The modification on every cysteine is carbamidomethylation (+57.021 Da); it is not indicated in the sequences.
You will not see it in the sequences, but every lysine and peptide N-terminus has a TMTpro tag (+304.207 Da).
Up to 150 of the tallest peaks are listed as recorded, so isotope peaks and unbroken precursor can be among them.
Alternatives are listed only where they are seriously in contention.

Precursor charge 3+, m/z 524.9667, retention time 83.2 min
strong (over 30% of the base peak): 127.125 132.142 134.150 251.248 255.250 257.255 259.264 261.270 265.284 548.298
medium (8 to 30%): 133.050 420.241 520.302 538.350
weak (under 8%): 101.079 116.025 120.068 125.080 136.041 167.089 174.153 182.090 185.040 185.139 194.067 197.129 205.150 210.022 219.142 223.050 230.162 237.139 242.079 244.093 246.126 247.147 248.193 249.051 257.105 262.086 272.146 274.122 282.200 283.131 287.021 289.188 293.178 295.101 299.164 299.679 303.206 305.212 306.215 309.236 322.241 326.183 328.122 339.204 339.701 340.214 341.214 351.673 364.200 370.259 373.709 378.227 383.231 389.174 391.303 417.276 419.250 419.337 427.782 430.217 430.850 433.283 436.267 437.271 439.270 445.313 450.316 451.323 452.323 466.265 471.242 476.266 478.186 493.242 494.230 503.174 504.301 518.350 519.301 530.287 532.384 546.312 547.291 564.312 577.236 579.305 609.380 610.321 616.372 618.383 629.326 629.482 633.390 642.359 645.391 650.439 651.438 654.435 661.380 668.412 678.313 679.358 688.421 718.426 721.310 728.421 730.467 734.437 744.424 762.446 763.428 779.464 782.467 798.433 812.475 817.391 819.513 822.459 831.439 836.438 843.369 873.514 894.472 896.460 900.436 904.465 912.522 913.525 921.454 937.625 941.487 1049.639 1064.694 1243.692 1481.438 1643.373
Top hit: DQITCISK
Confidence: secure, 99%
Competing matches: none
Modifications: only the fixed ones; Molecular formula: C55[13C]14H119N13[15N]4O21S; Calculated mass: 1571.8838 Da; Precursor mass error: -3.5 ppm; Backbone bonds with an ion: 7 of 7; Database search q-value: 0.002; Observed mass: 1571.878 Da
Peaks accounted for: 451.323 (y1); 538.350 (y2); 651.438 (y3); 912.522 (y5); 420.241 (b1); 548.298 (b2); 661.380 (b3); 762.446 (b4); 504.301 (y6-H2O++); 530.287 (b2-H2O); 744.424 (b4-H2O); 904.465 (b5-H2O); 520.302 (a2); 633.390 (a3); 734.437 (a4); 519.301 (prec-NH3+++); 305.212 (tag ion); 127.125 (tag reporter); 132.142 (tag reporter); 134.150 (tag reporter); 306.215 (tag ion 13C); 452.323 (y1 13C); 913.525 (y5 13C)

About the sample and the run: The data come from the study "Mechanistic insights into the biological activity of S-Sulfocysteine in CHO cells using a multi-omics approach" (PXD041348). Biological source: Cricetulus griseus. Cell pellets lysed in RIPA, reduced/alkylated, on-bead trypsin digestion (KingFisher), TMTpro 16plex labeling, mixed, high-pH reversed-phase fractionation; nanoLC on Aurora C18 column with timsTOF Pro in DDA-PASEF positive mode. Sample details: run type: fraction series; strain: CHO-K1 GS; material: cells; extract: tryptic peptides, high pH reversed-phase fraction; fraction: fraction 3. The proteins underwent trypsin digestion. The instrument in this experiment was timsTOF Pro.